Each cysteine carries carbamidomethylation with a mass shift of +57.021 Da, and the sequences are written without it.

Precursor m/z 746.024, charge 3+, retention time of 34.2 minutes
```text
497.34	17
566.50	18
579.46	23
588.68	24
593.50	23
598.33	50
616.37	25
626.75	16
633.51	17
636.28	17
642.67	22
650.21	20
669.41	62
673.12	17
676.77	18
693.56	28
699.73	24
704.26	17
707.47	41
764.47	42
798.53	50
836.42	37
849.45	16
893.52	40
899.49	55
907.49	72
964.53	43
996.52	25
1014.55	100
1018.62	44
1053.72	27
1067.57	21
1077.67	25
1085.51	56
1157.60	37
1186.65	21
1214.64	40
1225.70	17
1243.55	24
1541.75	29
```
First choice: IYDKLAGMTGTADTEAFEFR, probability 99%
PTMs: none
Molecular formula: C99H150N24O33S
Calculated mass: 2235.0518 Da
Cleavages seen: 11 of 19
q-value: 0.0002
Observed mass: 2235.050 Da
Order not fixed by the main ion series: I1-L5, A6-M8, E18-R20
Identified fragments:
```text
497.34	17 <b(9)++>
566.50	18 <none>
579.46	23 <none>
588.68	24 <none>
593.50	23 <none>
598.33	50 <y(4)>
616.37	25 <b(5)-NH3>
626.75	16 <none>
633.51	17 <b(5)>
636.28	17 <none>
642.67	22 <none>
650.21	20 <none>
669.41	62 <y(5)>
673.12	17 <y(12)++>
676.77	18 <none>
693.56	28 <none>
699.73	24 <none>
704.26	17 <none>
707.47	41 <none>
764.47	42 <none>
798.53	50 <y(6)>
836.42	37 <none>
849.45	16 <none>
893.52	40 <b(17)++>
899.49	55 <y(7)>
907.49	72 <none>
964.53	43 <none>
996.52	25 <y(8)-H2O>
1014.55	100 <y(8)>
1018.62	44 <none>
1053.72	27 <none>
1067.57	21 <y(9)-H2O>
1077.67	25 <none>
1085.51	56 <y(9)>
1157.60	37 <none>
1186.65	21 <y(10)>
1214.64	40 <none>
1225.70	17 <none>
1243.55	24 <y(11)>
1541.75	29 <none>
```

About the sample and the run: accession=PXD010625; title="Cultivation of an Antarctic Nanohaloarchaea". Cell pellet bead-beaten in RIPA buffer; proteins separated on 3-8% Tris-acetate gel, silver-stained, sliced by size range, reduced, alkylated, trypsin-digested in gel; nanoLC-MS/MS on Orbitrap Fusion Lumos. Conditions of this sample: run type: fraction series; organism: Candidatus Nanohaloarchaeum antarcticus with Halorubrum lacusprofundi (enrichment co-culture); material: cells (whole cell protein extract); extract: SDS-PAGE gel slice, in-gel trypsin digest; fraction: gel slice 95-175 kDa. The protease used was trypsin. Tandem mass spectra were obtained on Orbitrap Fusion Lumos. Fragment tolerance: 0.5 m/z.